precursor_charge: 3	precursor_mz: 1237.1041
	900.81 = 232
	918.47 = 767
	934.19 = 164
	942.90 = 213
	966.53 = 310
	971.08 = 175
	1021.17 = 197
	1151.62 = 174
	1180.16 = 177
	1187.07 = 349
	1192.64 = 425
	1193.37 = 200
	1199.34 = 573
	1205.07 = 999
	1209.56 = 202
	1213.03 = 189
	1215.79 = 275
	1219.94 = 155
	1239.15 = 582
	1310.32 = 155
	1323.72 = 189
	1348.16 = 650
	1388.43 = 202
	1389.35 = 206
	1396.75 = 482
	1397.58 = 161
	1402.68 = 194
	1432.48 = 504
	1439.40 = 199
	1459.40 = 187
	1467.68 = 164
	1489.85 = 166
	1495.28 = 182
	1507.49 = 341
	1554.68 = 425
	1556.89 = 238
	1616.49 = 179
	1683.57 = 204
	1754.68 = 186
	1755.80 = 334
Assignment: no confident match
Neutral mass: 3708.290 Da

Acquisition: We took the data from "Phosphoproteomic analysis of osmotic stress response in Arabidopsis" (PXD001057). The origin of the sample is Arabidopsis thaliana. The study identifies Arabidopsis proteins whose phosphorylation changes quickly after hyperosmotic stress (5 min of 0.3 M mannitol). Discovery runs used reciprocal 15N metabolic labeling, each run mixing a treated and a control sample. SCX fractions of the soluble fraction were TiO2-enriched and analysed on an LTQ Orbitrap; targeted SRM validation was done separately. Conditions of this sample: strain: Columbia-0; genotype: wild type; time: 10 d growth, 5 min treatment; medium: modified Murashige and Skoog liquid medium with 1% sucrose; extract: soluble fraction, phosphopeptides enriched by TiO2; fraction: SCX fraction 8. Run on LTQ Orbitrap. The fragment scans are low resolution (about ±0.5 m/z).